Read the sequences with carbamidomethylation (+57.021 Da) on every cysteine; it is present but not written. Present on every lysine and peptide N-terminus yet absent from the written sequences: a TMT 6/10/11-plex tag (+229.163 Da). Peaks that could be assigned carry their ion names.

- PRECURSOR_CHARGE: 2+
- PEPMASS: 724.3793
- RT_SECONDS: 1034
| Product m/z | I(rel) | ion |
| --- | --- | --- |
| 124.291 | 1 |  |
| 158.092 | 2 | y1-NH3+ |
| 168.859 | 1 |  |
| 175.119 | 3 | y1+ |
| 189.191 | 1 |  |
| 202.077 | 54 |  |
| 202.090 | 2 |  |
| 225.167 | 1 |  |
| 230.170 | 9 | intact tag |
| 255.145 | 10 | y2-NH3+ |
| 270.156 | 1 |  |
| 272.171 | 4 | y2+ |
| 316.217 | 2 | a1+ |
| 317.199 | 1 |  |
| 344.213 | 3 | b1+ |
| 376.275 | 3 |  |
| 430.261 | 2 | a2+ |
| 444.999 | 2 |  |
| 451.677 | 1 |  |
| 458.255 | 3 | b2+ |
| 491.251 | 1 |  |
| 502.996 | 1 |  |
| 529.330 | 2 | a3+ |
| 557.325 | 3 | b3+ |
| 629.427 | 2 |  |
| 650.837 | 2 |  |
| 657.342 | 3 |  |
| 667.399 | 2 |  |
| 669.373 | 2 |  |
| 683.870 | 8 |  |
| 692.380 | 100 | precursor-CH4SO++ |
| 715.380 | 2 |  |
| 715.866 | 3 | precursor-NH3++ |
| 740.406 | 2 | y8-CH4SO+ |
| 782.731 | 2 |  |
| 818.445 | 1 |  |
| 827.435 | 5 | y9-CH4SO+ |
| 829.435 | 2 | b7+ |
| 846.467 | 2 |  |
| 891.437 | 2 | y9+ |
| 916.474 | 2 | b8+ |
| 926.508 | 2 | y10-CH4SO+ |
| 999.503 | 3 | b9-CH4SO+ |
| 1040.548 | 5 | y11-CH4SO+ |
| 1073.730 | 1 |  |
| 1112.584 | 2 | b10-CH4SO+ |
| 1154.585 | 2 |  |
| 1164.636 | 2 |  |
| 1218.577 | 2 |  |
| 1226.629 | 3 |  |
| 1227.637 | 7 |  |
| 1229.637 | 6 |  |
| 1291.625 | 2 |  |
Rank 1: NNVSAGGSM(+15.99)LPR
Match confidence: 99%
Lower-ranked matches: none close
Modified residues: oxidation on M9
Calculated monoisotopic mass: 1446.7452 Da
Bonds covered: 7 of 11
Residues whose order the peaks leave open: S4-G7, M9-L10

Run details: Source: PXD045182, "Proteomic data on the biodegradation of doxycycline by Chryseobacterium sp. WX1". Species of origin: Chryseobacterium sp. P567. The sample: strain: WX1; material: cells; time: 24 h; medium: doxycycline degradation medium. Protease used: trypsin. The instrument in this experiment was Orbitrap Exploris 480; ions were fragmented by HCD.